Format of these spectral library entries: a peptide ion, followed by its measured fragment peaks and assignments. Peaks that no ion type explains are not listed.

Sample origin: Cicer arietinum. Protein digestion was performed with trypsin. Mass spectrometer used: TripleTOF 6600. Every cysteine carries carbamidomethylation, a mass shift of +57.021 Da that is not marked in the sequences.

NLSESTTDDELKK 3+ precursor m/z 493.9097
```
200.139 / 1.00 [a2]
1252.589 / 0.81 [y11]
217.082 / 0.39 [internal SE]
1036.522 / 0.38 [y9]
848.428 / 0.31 [y7]
632.361 / 0.20 [y5]
949.475 / 0.18 [y8]
488.233 / 0.18 [prec-NH3³⁺]
129.101 / 0.15 [y1-H2O]
228.133 / 0.13 [b2]
583.282 / 0.13 [y10²⁺]
147.111 / 0.10 [y1]
427.179 / 0.10 [b4-NH3]
1147.548 / 0.10 [y10-H2O]
1234.593 / 0.10 [y11-H2O]
747.385 / 0.08 [y6]
275.206 / 0.08 [y2]
340.148 / 0.08 [internal DEL-H2O]
358.159 / 0.08 [internal DEL]
475.242 / 0.08 [y8²⁺]
931.481 / 0.08 [y8-H2O]
1018.492 / 0.08 [y9-H2O]
```
Estimated confidence: 0.99

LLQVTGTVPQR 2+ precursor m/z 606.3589
```
758.402 / 1.00 [y7]
355.232 / 0.97 [b3]
400.234 / 0.79 [y3]
985.548 / 0.79 [y9]
857.479 / 0.53 [y8]
657.372 / 0.44 [y6]
968.514 / 0.35 [y9-NH3]
383.205 / 0.26 [y3-NH3]
499.292 / 0.26 [y4]
600.358 / 0.26 [y5]
454.302 / 0.18 [b4]
484.272 / 0.18 [y9-H2O²⁺]
341.217 / 0.09 [internal LQV]
537.340 / 0.09 [b5-H2O]
```
Estimated confidence: 0.99